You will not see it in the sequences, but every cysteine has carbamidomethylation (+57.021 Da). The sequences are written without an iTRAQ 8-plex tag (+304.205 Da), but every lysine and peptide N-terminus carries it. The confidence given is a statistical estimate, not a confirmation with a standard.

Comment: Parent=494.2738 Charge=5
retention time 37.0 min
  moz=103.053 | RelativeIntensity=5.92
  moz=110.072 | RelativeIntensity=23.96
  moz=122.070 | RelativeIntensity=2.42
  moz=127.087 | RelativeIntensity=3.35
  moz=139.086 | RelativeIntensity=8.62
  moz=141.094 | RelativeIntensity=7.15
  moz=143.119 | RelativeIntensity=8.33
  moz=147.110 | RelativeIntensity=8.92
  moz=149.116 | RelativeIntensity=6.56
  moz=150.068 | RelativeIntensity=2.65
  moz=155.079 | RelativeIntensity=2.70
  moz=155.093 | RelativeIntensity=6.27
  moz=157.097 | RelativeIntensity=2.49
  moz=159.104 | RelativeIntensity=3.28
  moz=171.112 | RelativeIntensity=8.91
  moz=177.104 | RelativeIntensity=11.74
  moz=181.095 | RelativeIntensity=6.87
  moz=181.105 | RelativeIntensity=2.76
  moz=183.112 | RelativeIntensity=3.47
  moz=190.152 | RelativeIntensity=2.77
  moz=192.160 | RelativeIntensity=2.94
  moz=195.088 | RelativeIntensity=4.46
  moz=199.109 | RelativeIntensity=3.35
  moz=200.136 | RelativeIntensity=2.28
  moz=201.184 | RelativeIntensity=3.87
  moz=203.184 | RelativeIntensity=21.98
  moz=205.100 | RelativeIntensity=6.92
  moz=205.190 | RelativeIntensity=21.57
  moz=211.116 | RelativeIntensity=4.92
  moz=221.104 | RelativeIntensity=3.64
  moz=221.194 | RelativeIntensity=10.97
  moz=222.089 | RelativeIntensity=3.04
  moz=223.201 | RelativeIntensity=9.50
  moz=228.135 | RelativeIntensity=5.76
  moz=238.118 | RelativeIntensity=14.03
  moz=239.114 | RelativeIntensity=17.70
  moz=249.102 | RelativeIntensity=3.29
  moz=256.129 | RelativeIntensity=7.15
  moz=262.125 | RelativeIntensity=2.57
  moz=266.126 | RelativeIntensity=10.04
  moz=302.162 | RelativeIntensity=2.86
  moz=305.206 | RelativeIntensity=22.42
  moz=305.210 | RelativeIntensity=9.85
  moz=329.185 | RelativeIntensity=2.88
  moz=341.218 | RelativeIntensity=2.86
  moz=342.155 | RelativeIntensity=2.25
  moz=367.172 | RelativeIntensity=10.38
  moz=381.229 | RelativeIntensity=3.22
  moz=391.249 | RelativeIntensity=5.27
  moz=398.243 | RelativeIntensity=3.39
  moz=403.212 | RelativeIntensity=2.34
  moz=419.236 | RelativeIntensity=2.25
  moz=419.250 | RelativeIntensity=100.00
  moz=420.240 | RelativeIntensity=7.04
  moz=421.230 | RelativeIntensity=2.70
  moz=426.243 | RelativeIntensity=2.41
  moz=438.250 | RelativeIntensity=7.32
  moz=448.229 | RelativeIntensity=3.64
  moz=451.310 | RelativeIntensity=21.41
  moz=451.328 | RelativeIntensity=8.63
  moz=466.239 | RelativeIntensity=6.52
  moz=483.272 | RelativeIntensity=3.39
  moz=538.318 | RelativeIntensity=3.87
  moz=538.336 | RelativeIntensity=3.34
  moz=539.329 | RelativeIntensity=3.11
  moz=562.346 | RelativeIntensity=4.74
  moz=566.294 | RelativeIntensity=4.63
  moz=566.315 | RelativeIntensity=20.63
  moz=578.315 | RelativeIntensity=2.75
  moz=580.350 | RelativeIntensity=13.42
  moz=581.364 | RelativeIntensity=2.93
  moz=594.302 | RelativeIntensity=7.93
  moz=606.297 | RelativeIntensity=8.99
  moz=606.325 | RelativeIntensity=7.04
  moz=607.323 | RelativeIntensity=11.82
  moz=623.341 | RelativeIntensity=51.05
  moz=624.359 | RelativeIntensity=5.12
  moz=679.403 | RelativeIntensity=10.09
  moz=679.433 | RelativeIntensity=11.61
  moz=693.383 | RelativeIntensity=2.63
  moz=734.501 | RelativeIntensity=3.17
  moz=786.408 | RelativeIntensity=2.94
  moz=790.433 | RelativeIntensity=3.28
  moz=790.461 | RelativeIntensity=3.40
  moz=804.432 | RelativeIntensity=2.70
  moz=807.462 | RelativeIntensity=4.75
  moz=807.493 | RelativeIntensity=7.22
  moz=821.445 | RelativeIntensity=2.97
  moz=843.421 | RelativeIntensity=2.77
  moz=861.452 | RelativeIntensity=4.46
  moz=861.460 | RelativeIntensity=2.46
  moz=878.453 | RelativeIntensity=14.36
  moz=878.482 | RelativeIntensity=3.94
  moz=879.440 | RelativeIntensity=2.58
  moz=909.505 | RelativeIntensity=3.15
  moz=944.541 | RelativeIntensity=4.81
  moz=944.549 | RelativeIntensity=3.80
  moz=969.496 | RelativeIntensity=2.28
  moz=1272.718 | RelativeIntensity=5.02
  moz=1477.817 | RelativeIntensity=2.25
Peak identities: [(451.310, "y1"), (580.350, "y2"), (679.433, "y3"), (807.493, "y4"), (944.549, "y5"), (1272.718, "y9"), (419.250, "b1"), (566.315, "b2"), (623.341, "b3"), (821.445, "b5"), (878.453, "b6"), (562.346, "y2-H2O"), (790.461, "y4-NH3"), (606.325, "b3-NH3"), (804.432, "b5-NH3"), (861.452, "b6-NH3"), (538.336, "a2"), (238.118, "internal GPT-H2O"), (256.129, "internal GPT"), (367.172, "internal THQ"), (466.239, "internal THQV"), (110.072, "Imm-H"), (305.210, "whole tag")]
Proposed peptide: NFGPTGIGFGGLTHQVEK
Reliability: 99%
PTMs: only the fixed ones
Molecular formula: C98[13C]14H175N29[15N]2O31
Share of listed intensity explained: 45%
Bonds covered: 11 of 17
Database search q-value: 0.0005
Taxon: Felis catus
Observed mass: 2466.333 Da
Order taken from the database: P4-T5, I7-F9, G10-T13

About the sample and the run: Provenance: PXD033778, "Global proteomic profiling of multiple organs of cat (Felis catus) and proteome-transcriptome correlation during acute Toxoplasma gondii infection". Species of origin: Felis catus. Sample details: time: 7 days post-infection. Proteins were proteolysed with trypsin. MS instrument: TripleTOF 5600.